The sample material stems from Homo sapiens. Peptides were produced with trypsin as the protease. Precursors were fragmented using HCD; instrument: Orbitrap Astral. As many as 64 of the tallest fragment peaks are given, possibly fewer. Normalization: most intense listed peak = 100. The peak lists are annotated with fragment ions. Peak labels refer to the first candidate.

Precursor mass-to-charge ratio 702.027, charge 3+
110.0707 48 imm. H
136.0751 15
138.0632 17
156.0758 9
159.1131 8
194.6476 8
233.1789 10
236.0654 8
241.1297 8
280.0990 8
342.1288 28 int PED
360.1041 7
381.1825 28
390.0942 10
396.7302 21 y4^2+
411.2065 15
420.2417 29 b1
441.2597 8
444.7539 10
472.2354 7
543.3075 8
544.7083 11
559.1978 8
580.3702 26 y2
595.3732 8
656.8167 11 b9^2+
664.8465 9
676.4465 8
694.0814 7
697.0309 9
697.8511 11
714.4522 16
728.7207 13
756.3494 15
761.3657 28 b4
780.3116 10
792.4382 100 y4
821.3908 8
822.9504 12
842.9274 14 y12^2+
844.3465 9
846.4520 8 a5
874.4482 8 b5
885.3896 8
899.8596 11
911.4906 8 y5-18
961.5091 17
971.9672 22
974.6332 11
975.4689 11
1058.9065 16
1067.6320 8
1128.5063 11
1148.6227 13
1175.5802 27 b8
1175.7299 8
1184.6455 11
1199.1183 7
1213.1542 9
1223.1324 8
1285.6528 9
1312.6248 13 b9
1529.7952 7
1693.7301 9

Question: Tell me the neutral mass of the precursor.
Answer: 2103.059 Da = 3 × (m/z − 1.00728).

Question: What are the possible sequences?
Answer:
* [+304.2071]-DPEDISVDHPDEK[+304.2071]	confident

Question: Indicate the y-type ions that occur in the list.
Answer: y2, y4 and y12.

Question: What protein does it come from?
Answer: Spectrin beta chain, non-erythrocytic 1 (SPTBN1, Q01082), residues 252 to 264.